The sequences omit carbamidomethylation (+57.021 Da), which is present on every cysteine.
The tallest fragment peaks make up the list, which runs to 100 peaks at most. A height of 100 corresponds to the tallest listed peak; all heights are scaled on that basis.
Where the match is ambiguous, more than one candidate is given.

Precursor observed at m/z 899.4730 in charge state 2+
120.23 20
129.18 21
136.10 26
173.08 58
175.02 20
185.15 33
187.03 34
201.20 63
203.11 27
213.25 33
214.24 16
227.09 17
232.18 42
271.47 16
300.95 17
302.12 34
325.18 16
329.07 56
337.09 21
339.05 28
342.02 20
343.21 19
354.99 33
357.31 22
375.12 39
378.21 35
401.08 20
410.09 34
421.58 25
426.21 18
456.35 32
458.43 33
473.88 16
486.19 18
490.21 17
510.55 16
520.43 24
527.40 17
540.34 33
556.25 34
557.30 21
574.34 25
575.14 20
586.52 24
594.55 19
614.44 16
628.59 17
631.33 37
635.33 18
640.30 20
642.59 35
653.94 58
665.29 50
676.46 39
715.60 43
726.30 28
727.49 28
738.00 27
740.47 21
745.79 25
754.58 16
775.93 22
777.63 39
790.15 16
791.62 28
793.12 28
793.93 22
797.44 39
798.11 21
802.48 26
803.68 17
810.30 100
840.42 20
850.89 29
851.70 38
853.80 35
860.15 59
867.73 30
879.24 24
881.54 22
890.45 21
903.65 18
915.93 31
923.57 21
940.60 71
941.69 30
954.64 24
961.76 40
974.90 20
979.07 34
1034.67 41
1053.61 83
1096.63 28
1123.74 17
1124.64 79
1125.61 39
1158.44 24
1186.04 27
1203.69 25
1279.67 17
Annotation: 676.46: y6, 777.63: y7, 940.60: y8, 1053.61: y9, 527.40: y9 2+, 1124.64: y10, 201.20: b2, 302.12: b3, 923.57: y8-NH3, 173.08: a2, 890.45: precursor-H2O 2+, 136.10: Y immonium, 941.69: y8 M+1, 1125.61: y10 M+1
Best hit: TVTTGDVALYTALYGPR
Confidence in the match: near certain
Calculated monoisotopic mass: 1796.9309 Da; Mass error: +0.3 ppm; Bond coverage: 7 of 16; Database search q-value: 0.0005; Neutral mass: 1796.931 Da

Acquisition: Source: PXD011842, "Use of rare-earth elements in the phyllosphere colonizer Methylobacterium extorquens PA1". The sample analysed here came from Methylorubrum extorquens PA1. Recorded for this sample: strain: PA1; material: bacterial cells. Digest: trypsin. Run on Orbitrap Fusion, fragmented with HCD. Low-resolution MS/MS; allow 0.5 m/z on fragment masses.